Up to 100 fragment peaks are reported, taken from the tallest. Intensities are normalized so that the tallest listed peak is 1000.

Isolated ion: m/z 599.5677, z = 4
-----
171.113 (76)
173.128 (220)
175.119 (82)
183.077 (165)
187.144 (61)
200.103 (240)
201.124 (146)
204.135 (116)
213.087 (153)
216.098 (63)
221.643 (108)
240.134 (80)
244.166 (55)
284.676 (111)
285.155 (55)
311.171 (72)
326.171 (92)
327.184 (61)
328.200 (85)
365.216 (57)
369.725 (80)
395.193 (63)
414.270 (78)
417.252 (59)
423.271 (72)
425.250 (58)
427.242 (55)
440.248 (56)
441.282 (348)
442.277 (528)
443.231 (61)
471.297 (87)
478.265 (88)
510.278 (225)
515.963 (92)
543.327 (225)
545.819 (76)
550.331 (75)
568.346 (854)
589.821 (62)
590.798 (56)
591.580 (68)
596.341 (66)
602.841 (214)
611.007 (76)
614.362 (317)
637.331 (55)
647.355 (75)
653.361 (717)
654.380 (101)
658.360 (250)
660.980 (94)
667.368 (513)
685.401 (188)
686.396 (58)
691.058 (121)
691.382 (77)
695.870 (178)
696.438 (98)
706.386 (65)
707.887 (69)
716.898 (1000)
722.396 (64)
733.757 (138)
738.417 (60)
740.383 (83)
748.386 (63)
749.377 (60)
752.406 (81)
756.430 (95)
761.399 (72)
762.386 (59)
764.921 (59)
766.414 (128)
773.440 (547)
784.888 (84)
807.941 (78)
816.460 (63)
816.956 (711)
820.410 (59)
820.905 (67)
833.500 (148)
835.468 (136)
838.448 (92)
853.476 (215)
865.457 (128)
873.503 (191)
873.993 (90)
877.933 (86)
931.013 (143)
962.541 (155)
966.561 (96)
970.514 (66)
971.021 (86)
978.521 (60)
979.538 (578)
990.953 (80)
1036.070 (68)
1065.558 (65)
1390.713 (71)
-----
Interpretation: VANTSTQTMGPR[+14.0157]PAAAAAAATPAVR
Reliability: 35%
Other candidates: none of these (confidence 65%)
Interpreted peaks:
m/z 171.11: b2
m/z 175.12: y1
m/z 221.64: y4++
m/z 285.16: b3
m/z 328.20: y3-NH3
m/z 425.25: y4-NH3
m/z 442.28: y4
m/z 543.33: y5
m/z 614.36: y6
m/z 654.38: y14++
m/z 685.40: y7
m/z 749.38: b15++
m/z 756.43: y8
m/z 820.41: b17++
m/z 820.91: b17++ iso1

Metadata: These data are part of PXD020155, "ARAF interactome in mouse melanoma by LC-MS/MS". Sample organism: Mus musculus. Protein digestion was performed with trypsin. How were the spectra acquired? On Q Exactive HF-X, using HCD.